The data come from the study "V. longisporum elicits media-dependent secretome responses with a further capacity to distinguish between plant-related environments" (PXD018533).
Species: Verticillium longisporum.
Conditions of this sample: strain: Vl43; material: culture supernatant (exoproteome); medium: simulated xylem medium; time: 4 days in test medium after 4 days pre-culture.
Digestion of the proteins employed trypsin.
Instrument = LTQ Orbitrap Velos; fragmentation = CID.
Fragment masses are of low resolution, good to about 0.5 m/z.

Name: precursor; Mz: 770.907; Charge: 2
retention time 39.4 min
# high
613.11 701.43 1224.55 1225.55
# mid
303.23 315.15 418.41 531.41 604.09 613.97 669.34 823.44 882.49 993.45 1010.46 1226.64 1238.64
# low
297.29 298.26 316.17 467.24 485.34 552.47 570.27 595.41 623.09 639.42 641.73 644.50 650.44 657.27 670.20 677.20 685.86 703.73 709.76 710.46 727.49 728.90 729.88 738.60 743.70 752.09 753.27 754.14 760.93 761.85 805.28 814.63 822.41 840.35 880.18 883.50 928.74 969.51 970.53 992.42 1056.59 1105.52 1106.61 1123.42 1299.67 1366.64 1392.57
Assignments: {"303.23": "y2 +QR", "418.41": "y3 +D", "531.41": "y4 +L", "644.50": "y5 +I", "701.43": "y6 +G", "814.63": "y7 +L", "1056.59": "y9 +QN", "1299.67": "y12 +GGE", "650.44": "y12++", "685.86": "y13++ +A", "485.34": "b6", "727.49": "b8 +QN", "840.35": "b9 +L", "1010.46": "b11 +GI", "1238.64": "b13 +LD", "1366.64": "b14 +Q", "467.24": "b6-H2O", "595.41": "b7-H2O", "710.46": "b8-NH3", "822.41": "b9-H2O", "823.44": "b9-NH3", "992.42": "b11-H2O", "993.45": "b11-NH3", "1105.52": "b12-H2O", "1106.61": "b12-NH3", "613.11": "b7 or y11-H2O++"}
First choice: GLAGGEQNLGILDQR
Assignment confidence: favoured, 65%
Competing matches: GIAGGEQNLGILDQR (outside chance, 30%)
The sequence fits with Ile and with Leu.
Observed mass: 1539.799 Da